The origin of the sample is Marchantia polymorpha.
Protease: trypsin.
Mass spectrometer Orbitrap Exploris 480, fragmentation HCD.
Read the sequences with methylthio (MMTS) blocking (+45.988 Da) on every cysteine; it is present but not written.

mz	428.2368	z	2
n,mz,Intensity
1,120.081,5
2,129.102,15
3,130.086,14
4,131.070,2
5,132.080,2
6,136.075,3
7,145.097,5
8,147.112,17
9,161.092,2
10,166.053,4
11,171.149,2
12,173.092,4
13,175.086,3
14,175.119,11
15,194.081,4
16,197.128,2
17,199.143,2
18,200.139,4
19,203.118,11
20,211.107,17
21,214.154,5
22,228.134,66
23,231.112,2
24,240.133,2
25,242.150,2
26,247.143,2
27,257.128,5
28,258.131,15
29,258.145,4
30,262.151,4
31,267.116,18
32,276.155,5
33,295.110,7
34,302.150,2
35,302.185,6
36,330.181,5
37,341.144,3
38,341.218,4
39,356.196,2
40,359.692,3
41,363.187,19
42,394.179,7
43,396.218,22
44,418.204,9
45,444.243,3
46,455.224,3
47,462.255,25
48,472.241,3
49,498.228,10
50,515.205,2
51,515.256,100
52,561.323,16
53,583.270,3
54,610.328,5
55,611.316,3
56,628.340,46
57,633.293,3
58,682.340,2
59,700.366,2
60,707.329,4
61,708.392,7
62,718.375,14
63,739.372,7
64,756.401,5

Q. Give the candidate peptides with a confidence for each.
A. VQLPGGER (prob. 99%)

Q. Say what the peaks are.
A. y1 = 175.12, y4 = 418.20, y5 = 515.26, y5²⁺ = 258.13, y6 = 628.34, y7 = 756.40, b2 = 228.13, b3 = 341.22, y5-NH3 = 498.23, y6-H2O = 610.33, y6-NH3 = 611.32, y7-NH3 = 739.37, b2-NH3 = 211.11, a2 = 200.14, int(QL-CO) = 214.15, int(QL) = 242.15, int(PGGE) = 341.14

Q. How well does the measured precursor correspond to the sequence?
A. -2.3 ppm, based on a calculated m/z of 428.2378.

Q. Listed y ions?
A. y1, y4, y5, y6 and y7.